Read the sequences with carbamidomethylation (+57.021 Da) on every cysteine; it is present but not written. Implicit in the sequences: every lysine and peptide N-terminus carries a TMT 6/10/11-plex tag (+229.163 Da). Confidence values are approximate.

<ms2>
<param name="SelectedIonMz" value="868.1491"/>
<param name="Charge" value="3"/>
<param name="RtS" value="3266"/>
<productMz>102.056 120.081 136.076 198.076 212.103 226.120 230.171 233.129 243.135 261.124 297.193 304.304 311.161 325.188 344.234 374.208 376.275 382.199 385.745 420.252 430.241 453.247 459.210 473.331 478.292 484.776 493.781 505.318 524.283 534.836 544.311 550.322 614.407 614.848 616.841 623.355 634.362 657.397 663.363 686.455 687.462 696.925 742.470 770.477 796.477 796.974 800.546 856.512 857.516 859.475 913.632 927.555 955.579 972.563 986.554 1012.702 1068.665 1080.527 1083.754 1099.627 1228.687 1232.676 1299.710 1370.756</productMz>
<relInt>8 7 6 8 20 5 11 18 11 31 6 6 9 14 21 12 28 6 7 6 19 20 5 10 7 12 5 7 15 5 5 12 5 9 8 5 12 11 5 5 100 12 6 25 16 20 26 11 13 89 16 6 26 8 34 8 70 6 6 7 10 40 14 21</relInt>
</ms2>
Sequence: WQLLSELEAAPYLPQEEK
Estimated probability: 99%
PTMs: only the fixed ones | Formula: C115[13C]8H190N24[15N]2O35 | Theoretical neutral mass: 2601.4096 Da | Error: +6.1 ppm | Matched intensity: 39% | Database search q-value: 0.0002 | From protein: General transcription factor 3C polypeptide 2 (Gtf3c2, A0A8I6A405) | Neutral mass: 2601.425 Da | Order not shown by the fragments: W1-Q2, P11-Y12, P14-Q15
Annotation:
- y5, 859.475
- y8, 1232.676
- b6, 986.554
- y1, 376.275
- b4, 770.477
- b10, 1370.756
- y5++, 430.241
- b9, 1299.710
- b5, 857.516
- internal PYL, 374.208
- y3, 634.362
- tag ion, 230.171
- b3, 657.397
- b8, 1228.687
- y6, 972.563
- imm. E, 102.056
- y8++, 616.841
- b7, 1099.627
- y2, 505.318
- imm. Y, 136.076
- internal SELE, 459.210
- b2, 544.311

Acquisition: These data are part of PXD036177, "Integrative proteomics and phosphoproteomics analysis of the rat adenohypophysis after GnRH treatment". The sample comes from Rattus norvegicus. Digestion protease: trypsin. Tandem mass spectra were obtained on Q Exactive HF by means of HCD fragmentation.